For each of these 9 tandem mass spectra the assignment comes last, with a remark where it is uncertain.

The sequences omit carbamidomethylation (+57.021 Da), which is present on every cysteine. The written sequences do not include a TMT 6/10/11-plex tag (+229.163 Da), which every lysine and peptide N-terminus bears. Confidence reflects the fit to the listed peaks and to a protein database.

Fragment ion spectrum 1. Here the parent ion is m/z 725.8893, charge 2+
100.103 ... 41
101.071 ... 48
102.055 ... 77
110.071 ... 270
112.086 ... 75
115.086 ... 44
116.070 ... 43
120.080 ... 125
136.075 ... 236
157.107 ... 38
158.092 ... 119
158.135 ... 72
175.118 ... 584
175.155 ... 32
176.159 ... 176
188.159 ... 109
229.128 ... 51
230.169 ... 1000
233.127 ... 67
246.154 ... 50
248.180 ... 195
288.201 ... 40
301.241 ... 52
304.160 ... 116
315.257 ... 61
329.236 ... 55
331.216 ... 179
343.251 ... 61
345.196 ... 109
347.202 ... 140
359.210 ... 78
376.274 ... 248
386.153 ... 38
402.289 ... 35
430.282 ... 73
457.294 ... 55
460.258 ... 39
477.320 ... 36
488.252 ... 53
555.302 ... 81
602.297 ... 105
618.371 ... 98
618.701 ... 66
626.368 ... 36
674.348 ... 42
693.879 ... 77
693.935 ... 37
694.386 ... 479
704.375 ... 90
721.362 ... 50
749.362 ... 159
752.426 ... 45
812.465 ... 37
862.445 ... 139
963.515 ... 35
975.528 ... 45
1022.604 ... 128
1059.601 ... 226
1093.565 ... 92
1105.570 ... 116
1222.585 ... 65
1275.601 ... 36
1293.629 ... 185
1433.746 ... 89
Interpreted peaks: 230.169 -> tag ion | 175.118 -> y1 | 331.216 -> a1 | 749.362 -> b4 | 347.202 -> y3 | 862.445 -> b5 | 120.080 -> imm F | 158.092 -> y1-NH3 | 602.297 -> b3 | 359.210 -> b1 | 102.055 -> imm E | 112.086 -> imm R-NH3 | 488.252 -> b2 | 229.128 -> y2-NH3 | 246.154 -> y2 | 721.362 -> a4 | 975.528 -> b6 | 460.258 -> a2 | 157.107 -> y1-H2O | 963.515 -> y8
Best match: EENFILETAR
Confidence in the match: confident
PTMs: only the fixed ones; Explained intensity: 42%; Protein: Calponin-homology (CH) domain-containing protein (NEMVEDRAFT_v1g246784, A7SQM2); Species: Nematostella vectensis; Observed mass: 1449.764 Da; Residues whose order the peaks leave open: none

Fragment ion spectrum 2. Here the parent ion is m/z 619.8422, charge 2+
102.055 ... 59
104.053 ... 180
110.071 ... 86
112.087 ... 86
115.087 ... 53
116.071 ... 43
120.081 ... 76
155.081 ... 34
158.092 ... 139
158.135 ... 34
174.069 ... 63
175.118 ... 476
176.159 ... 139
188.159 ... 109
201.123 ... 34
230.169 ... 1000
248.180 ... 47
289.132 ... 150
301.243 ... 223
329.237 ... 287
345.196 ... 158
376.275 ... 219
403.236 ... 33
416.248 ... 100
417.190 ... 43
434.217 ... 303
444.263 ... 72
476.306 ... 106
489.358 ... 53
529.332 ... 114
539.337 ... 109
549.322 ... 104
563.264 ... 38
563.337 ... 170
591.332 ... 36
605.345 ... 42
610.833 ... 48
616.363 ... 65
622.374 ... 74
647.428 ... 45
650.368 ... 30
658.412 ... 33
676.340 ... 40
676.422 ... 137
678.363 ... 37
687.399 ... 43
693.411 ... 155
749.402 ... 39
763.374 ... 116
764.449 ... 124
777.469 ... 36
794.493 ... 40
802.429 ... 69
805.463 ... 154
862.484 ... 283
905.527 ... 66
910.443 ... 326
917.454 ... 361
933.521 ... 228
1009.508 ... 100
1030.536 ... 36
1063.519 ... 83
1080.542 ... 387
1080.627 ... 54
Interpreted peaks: -
Best match: unidentified
Observed mass: 1237.670 Da

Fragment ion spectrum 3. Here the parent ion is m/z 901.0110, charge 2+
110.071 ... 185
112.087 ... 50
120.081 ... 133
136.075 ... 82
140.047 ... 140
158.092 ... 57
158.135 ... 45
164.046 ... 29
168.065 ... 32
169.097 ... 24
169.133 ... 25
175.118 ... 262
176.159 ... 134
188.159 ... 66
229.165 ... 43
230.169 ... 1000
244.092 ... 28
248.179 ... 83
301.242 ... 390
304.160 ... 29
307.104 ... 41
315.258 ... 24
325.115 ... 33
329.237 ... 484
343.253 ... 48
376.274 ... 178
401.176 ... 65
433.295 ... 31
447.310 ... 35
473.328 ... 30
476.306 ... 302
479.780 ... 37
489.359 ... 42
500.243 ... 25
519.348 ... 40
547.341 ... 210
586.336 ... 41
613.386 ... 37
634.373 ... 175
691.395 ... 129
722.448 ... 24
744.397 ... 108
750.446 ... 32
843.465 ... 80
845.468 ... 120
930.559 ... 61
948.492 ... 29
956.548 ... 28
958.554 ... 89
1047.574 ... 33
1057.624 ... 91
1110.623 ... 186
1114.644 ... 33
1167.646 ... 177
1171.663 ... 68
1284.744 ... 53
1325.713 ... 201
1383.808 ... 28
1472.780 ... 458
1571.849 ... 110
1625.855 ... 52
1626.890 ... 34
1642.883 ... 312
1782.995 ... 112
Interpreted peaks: -
Best match: none found
Observed mass: 1800.007 Da

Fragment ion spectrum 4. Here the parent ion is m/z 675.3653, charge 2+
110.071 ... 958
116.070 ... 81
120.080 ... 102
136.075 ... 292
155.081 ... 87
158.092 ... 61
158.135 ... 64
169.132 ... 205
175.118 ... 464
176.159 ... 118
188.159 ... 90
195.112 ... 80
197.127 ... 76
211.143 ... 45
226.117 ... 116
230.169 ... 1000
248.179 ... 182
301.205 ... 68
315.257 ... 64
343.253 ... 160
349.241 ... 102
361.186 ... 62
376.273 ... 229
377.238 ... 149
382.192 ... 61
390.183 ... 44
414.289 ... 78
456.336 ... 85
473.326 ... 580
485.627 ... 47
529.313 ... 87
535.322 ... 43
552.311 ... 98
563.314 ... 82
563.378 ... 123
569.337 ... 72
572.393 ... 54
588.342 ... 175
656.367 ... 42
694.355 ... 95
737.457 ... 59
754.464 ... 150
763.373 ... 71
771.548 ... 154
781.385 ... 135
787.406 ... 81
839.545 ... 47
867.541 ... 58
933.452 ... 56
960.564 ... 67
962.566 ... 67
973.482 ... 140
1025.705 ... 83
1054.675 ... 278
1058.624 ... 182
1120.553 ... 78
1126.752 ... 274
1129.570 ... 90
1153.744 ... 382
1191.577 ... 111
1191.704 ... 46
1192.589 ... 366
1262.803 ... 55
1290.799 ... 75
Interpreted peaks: -
Best match: unassigned
Observed mass: 1348.716 Da

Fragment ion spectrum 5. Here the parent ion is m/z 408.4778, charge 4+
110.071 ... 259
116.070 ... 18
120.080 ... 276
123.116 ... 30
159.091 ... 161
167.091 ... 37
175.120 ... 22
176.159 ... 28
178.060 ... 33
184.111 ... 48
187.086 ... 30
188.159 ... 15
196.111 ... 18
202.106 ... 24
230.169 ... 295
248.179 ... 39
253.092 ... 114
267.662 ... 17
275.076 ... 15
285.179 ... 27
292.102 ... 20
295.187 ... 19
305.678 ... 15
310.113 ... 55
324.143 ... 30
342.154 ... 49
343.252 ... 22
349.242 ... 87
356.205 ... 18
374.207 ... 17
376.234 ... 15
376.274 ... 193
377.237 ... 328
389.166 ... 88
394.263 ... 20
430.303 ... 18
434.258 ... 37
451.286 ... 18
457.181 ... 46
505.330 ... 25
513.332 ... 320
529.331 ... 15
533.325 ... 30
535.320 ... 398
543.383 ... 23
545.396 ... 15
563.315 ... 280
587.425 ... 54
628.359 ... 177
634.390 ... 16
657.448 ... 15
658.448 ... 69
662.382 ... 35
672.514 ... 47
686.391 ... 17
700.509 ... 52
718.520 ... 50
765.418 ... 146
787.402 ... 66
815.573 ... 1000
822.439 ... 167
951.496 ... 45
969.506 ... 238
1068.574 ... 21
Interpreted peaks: 535.320 -> a2 | 377.237 -> b1 | 513.332 -> y2 | 230.169 -> tag ion | 563.315 -> b2 | 120.080 -> imm F | 110.071 -> imm H | 969.506 -> y6 | 376.274 -> y1 | 628.359 -> y3 | 822.439 -> y5 | 159.091 -> imm W | 765.418 -> y4 | 253.092 -> int(HD) | 349.242 -> a1 | 310.113 -> int(GHD) | 342.154 -> int(FGH) | 457.181 -> int(FGHD) | 951.496 -> y6-H2O | 662.382 -> b3 | 1068.574 -> y7 | 374.207 -> y4-H2O 2+ | 634.390 -> a3 | 305.678 -> y3-H2O 2+
Best match: FWVFGHDHK
Confidence in the match: confident
PTMs: only the fixed ones; Explained intensity: 63%; Protein: Protein SSUH2 homolog (NEMVEDRAFT_v1g100491, A7S166); Species: Nematostella vectensis; Observed mass: 1629.882 Da; Residues whose order the peaks leave open: none

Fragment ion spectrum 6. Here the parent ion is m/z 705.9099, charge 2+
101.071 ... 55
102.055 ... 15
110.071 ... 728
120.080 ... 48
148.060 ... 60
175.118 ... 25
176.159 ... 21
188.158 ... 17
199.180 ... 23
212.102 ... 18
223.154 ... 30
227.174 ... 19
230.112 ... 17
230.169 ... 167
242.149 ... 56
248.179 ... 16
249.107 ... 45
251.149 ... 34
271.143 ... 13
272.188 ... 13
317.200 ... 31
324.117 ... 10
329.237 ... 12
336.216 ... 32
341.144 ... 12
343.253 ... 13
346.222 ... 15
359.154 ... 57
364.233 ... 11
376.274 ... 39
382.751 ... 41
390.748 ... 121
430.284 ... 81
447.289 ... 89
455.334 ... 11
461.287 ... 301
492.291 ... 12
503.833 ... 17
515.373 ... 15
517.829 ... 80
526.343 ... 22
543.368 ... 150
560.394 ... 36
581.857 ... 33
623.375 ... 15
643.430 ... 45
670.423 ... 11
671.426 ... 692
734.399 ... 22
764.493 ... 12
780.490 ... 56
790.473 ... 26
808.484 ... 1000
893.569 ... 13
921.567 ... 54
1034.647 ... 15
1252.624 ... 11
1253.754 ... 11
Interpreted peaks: 808.484 -> b5 | 110.071 -> imm H | 671.426 -> b4 | 461.287 -> b6 2+ | 230.169 -> tag ion | 543.368 -> b3 | 430.284 -> b2 | 517.829 -> b7 2+ | 148.060 -> y1 | 359.154 -> y3-H2O | 780.490 -> a5 | 242.149 -> int(LQ) | 101.071 -> imm Q | 921.567 -> b6 | 643.430 -> a4 | 249.107 -> y2 | 251.149 -> int(HL) | 581.857 -> b8 2+ | 317.200 -> b1 | 223.154 -> int(HL-CO) | 790.473 -> b5-H2O | 199.180 -> int(LL-CO) | 227.174 -> int(LL) | 212.102 -> int(QT-H2O) | 230.112 -> int(QT) | 515.373 -> a3 | 1034.647 -> b7 | 623.375 -> b9-H2O 2+ | 102.055 -> imm E | 893.569 -> a6 | 492.291 -> int(LLQH) | 364.233 -> int(HLL)
Best match: SLLQHLLQTE
Confidence in the match: confident
PTMs: only the fixed ones; Explained intensity: 85%; Protein: EF-hand domain-containing family member C2 (NEMVEDRAFT_v1g193638, A7SUE4); Species: Nematostella vectensis; Observed mass: 1409.805 Da; Residues whose order the peaks leave open: none

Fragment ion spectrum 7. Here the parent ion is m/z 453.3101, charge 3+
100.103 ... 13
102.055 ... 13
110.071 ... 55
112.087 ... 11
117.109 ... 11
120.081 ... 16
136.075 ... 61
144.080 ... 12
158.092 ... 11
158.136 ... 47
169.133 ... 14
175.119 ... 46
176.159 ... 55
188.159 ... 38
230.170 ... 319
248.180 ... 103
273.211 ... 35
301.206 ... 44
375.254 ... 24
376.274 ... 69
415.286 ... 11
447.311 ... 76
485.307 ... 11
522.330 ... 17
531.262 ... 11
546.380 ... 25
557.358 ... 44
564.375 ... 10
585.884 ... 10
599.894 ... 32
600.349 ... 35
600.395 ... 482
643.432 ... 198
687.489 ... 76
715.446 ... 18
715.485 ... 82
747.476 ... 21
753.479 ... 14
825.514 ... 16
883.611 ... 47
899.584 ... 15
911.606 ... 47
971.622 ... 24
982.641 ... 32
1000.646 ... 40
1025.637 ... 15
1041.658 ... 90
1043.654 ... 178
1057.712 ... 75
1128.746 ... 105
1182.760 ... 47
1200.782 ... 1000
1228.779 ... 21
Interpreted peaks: 230.170 -> tag ion | 643.432 -> y4 | 715.485 -> b3 | 447.311 -> y2 | 687.489 -> a3 | 1057.712 -> y6 | 376.274 -> y1 | 883.611 -> a5 | 911.606 -> b5 | 301.206 -> b1 | 273.211 -> a1 | 982.641 -> b6 | 546.380 -> y3
Best match: AGKPVAK
Confidence in the match: fairly confident
PTMs: only the fixed ones; Explained intensity: 29%; Protein: NTR domain-containing protein (NEMVEDRAFT_v1g216776, A7SSJ2); Species: Nematostella vectensis; Observed mass: 1356.908 Da; Residues whose order the peaks leave open: G2-K3

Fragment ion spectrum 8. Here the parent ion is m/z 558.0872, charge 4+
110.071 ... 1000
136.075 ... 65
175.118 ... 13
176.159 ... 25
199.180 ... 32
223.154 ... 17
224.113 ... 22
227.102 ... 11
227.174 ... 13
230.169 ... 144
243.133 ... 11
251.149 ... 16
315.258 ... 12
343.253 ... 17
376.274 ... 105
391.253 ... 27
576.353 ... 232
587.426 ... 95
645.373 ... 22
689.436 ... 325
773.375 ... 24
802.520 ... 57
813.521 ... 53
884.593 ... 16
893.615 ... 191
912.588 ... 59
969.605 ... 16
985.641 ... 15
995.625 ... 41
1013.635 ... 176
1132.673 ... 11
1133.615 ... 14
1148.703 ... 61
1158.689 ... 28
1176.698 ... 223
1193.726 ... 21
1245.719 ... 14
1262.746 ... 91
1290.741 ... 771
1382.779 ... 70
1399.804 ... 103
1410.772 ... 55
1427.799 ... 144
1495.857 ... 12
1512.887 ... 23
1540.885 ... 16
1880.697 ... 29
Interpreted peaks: 110.071 -> imm H | 1290.741 -> b7 | 689.436 -> y4 | 576.353 -> y3 | 1176.698 -> b6 | 1013.635 -> b5 | 230.169 -> tag ion | 1427.799 -> b8 | 376.274 -> y1 | 1399.804 -> a8 | 587.426 -> b1 | 1262.746 -> a7 | 136.075 -> imm Y | 1148.703 -> a6 | 912.588 -> b4 | 802.520 -> y5 | 1410.772 -> b8-NH3 | 813.521 -> b3 | 995.625 -> b5-H2O | 199.180 -> int(LL-CO) | 1158.689 -> b6-H2O | 1512.887 -> a9 | 223.154 -> int(HL-CO) | 251.149 -> int(HL) | 1540.885 -> b9 | 884.593 -> a4 | 985.641 -> a5 | 227.174 -> int(LL) | 243.133 -> int(LE) | 227.102 -> int(PE)
Best match: KPEVTYNHLLEAK
Confidence in the match: confident
PTMs: only the fixed ones; Explained intensity: 88%; Protein: Dihydroorotase (NEMVEDRAFT_v1g222280, A7T4N0); Species: Nematostella vectensis; Observed mass: 2228.320 Da; Residues whose order the peaks leave open: P2-E3, E11-A12

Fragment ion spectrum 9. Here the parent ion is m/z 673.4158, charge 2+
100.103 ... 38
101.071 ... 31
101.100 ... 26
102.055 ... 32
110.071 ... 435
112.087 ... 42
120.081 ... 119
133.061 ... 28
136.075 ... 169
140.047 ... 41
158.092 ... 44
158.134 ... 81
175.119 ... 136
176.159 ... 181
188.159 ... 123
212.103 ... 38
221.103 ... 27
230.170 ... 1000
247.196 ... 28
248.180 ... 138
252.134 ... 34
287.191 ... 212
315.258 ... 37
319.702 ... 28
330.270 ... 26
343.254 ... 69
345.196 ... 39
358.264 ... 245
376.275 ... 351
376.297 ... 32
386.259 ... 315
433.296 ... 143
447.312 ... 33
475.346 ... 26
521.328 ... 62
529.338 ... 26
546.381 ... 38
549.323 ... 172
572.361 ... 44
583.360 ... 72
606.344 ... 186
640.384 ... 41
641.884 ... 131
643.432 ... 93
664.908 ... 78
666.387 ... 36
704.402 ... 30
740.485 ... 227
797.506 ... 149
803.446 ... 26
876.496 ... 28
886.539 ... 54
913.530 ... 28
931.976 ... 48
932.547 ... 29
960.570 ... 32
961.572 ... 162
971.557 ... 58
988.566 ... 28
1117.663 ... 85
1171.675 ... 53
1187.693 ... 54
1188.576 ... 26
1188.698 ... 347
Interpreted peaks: 230.170 -> tag ion | 376.275 -> y1 | 386.259 -> b2 | 358.264 -> a2 | 740.485 -> y5 | 287.191 -> b1 | 606.344 -> b4 | 549.323 -> b3 | 136.075 -> imm Y | 797.506 -> y6 | 433.296 -> y2 | 643.432 -> y4 | 664.908 -> precursor-NH3 2+ | 521.328 -> a3 | 546.381 -> y3 | 252.134 -> int(GPP) | 960.570 -> y7 | 913.530 -> b7
Best match: GVYGPPLGK
Confidence in the match: confident
PTMs: only the fixed ones; Explained intensity: 52%; Protein: Dynein axonemal heavy chain 7 (NEMVEDRAFT_v1g161999, A7RRR2); Species: Nematostella vectensis; Observed mass: 1344.817 Da; Residues whose order the peaks leave open: none

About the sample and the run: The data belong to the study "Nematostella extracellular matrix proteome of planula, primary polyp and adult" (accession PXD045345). Species: Nematostella vectensis. Cleaved with trypsin. Measured on Q Exactive.